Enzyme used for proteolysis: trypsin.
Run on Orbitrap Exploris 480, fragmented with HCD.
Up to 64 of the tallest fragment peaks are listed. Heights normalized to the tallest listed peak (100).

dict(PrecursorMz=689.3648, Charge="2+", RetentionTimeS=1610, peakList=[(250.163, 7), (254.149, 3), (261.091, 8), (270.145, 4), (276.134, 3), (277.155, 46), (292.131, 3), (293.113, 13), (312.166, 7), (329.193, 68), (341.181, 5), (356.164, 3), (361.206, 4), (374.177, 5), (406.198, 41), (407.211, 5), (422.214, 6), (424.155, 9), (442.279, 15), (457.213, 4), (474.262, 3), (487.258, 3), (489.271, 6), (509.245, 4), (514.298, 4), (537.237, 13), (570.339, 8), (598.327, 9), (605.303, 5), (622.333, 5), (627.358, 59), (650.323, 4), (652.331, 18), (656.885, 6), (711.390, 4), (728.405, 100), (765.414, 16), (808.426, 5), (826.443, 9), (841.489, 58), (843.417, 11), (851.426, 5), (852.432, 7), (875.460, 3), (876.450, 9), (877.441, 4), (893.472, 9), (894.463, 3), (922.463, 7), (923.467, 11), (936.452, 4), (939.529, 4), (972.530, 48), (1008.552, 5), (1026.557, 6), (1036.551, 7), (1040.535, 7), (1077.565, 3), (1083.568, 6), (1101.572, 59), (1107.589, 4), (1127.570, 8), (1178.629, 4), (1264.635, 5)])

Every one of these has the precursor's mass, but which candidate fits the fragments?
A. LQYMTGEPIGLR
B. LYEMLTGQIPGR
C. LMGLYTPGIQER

B

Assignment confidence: secure, 99%
Annotation: 261.091: int(EM), 277.155: b2, 293.113: int(YE), 312.166: y3-NH3, 329.193: y3, 356.164: int(EML-H2O), 374.177: int(EML), 406.198: b3, 424.155: int(YEM), 442.279: y4, 509.245: a4, 537.237: b4, 570.339: y5, 627.358: y6, 650.323: b5, 728.405: y7, 841.489: y8, 936.452: b8, 972.530: y9, 1083.568: y10-H2O, 1101.572: y10, 1264.635: y11